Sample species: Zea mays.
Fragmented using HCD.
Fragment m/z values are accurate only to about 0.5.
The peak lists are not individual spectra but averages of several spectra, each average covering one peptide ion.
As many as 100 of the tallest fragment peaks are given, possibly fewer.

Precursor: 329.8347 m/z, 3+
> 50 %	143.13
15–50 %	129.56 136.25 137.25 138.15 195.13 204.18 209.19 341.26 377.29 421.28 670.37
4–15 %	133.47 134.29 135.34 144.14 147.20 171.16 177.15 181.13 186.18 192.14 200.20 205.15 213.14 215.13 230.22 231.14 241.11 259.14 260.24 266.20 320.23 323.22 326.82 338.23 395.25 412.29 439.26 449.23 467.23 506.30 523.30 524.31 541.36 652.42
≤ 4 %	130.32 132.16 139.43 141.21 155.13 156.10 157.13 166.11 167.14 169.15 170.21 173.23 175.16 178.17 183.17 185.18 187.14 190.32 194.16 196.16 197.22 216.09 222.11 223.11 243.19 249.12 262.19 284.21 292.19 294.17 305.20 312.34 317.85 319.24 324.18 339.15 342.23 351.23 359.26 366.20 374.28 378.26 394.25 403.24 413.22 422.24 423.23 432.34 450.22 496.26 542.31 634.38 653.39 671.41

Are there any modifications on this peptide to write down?
No, none.

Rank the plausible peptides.
FGLEEAHGK, high

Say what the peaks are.
y(4) 3+ at 138.15, y(3) at 341.26, y(2) at 204.18, y(6) at 670.37, y(3) 2+ at 171.16, y(4) at 412.29, y(5) at 541.36, y(1) at 147.20, y(5)-NH3 at 524.31, a(2) at 177.15, y(5) isotope at 542.31, y(6) isotope at 671.41, y(4) isotope at 413.22

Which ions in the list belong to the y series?
y1, y2, y3, y4, y5 and y6.

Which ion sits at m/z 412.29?
It is y(4) at m/z 412.29: the last 4 residues (AHGK), charge 1+.